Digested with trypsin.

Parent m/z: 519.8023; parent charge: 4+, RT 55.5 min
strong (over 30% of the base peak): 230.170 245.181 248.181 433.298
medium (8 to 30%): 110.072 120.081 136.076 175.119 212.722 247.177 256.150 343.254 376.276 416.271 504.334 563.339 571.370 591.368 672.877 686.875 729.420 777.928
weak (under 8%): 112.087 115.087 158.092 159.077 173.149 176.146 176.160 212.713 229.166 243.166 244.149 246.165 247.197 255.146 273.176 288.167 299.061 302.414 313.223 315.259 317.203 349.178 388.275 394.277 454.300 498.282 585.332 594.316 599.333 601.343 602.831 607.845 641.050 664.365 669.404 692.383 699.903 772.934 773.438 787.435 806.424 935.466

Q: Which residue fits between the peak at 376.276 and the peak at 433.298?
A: The spacing comes out at 57.022. That corresponds to glycine (G), residue mass 57.021.

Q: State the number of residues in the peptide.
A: It has 15 residues.

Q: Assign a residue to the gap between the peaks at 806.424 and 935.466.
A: Gap: 129.042 | Match: glutamate (E) | Residue mass: 129.043

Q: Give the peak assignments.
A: 376.28 = y1 +K[+229.1629], 433.30 = y2 +G, 504.33 = y3 +A, 591.37 = y4 +S, 571.37 = y9^2, 317.20 = b1 +[+229.1629]-S, 416.27 = b2 +V, 563.34 = b3 +F, 692.38 = b4 +E, 806.42 = b5 +N, 935.47 = b6 +E, 602.83 = b8^2 +IR, 686.88 = b10^2 +PA, 594.32 = b8-NH3^2, 777.93 = b12-H2O^2, 388.28 = a2, 112.09 = Imm-R-NH3, 120.08 = Imm-F, 230.17 = cleaved tag

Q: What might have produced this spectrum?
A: {"[+229.1629]-SVFENEIRPALSAGK[+229.1629]": 0.99}

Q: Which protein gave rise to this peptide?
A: Ketol-acid reductoisomerase (NADP(+)) (ilvC, Q31MY7), residues 88 to 102; it is shared, with other genes numbering 1.

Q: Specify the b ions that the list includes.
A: b1, b2, b3, b4, b5, b6, b8 and b10.

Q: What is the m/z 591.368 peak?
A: The peak at m/z 591.368 is the ion y4, which here means the last 4 residues (SAGK), charge 1+.